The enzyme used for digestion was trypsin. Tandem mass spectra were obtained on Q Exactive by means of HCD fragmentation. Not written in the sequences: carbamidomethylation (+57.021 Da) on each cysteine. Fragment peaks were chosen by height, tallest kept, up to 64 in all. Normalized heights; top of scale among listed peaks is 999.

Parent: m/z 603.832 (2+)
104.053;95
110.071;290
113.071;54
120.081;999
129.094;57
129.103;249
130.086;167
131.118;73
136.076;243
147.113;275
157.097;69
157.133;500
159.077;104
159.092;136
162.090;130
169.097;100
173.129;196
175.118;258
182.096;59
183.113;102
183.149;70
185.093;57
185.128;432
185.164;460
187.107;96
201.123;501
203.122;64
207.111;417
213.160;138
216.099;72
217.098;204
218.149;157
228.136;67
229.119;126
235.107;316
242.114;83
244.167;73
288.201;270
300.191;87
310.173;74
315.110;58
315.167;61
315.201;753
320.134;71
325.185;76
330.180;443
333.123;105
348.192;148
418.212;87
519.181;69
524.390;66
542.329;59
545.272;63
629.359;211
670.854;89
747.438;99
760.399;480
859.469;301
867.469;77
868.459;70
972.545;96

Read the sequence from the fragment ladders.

The precursor has m/z 603.832 and charge 2+, which gives a neutral mass of 1205.649 Da.

y-ion ladder, read starting at the C-terminus, from H2O plus a proton (19.018):
y1 147.113: +128.095 = K
y2 218.149: +71.036 = A
y3 315.201: +97.052 = P
y5 542.329: +227.128 = a mass that would fit A + R, or L/I + N, or Q + V
y6 629.359: +87.030 = S
y7 760.399: +131.040 = M
y8 859.469: +99.070 = V
y9 972.545: +113.076 = L/I
MH+ exceeds the last y ion by 234.11, corresponding to a mass that would fit A + Y, or F + S, or H + P

Reading the b ions from the N-terminus, with a proton (1.007) as the start:
b2 235.107: +234.100 = a mass that would fit A + Y, or F + S, or H + P
b3 348.192: +113.085 = L/I

Putting the steps together: {234.100}LVMS{227.128}PAK. This is not a full sequence. Leu and Ile weigh the same, so both are written L.

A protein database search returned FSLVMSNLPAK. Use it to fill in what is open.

234.100 Da is FS, whose residues add up to 234.100.
227.128 Da is NL, whose residues add up to 227.127.
Whole peptide: calculated 1205.648 Da, measured 1205.649.

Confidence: 99%
Assigned peaks: imm F at 120.081 | y3 at 315.201 | y2-NH3 at 201.123 | y7 at 760.399 | LV-CO internal at 185.164 | b3-H2O at 330.180 | a2 at 207.111 | b2 at 235.107 | y8 at 859.469 | y1 at 147.113 | y1-H2O at 129.103 | y6 at 629.359 | b2-H2O at 217.098 | y1-NH3 at 130.086 | y2 at 218.149 | b3 at 348.192 | LV internal at 213.160 | MSN internal at 333.123 | PA internal at 169.097 | y9 at 972.545 | imm M at 104.053 | SLV internal at 300.191 | NLP internal at 325.185 | NL internal at 228.136 | SNL internal at 315.167 | y5 at 542.329 | MSN-H2O internal at 315.110